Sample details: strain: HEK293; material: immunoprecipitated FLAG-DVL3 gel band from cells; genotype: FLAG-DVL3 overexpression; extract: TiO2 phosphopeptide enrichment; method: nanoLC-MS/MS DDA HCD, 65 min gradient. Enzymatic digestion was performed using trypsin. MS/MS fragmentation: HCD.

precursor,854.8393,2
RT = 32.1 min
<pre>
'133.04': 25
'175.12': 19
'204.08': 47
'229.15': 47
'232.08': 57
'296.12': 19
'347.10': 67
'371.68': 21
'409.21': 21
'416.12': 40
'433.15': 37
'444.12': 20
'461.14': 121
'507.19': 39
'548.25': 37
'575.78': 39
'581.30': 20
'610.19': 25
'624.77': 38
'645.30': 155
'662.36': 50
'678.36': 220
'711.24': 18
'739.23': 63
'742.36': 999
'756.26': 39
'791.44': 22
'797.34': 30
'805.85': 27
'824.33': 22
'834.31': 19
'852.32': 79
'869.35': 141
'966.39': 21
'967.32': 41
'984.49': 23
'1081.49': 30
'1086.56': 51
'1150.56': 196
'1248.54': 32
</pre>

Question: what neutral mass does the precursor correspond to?
The value is 1707.664 Da, the product of (m/z − 1.00728) and 2.

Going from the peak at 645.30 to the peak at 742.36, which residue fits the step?
Measured gap 97.06 versus residue mass 97.05: a match to proline (P).

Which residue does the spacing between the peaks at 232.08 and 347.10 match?
Here the gap is 115.02, a match for aspartate (D) with its residue mass of 115.03.

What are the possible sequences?
C(+57.02)ADNPS(+79.97)ELPPPM(+15.99)ER - 0.99

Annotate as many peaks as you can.
133.04 → a1
175.12 → y1
204.08 → a2
232.08 → b2
347.10 → b3
433.15 → a4
444.12 → b4-NH3
461.14 → b4
507.19 → int PS(+79.97)EL
548.25 → y4
575.78 → y10-H3PO4^2
581.30 → y5-CH4SO
624.77 → y10^2
645.30 → y5
678.36 → y6-CH4SO
742.36 → y6
756.26 → b7-H3PO4
791.44 → y7-CH4SO
805.85 → prec-H3PO4^2
869.35 → b8-H3PO4
966.39 → b9-H3PO4
967.32 → b8
984.49 → y8
1150.56 → y10-H3PO4
1248.54 → y10

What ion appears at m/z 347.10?
At m/z 347.10: b3, corresponding to the first 3 residues (CAD), charge 1+.

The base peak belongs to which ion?
For m/z 742.36, the assignment is y6: the last 6 residues (PPPMER), charge 1+.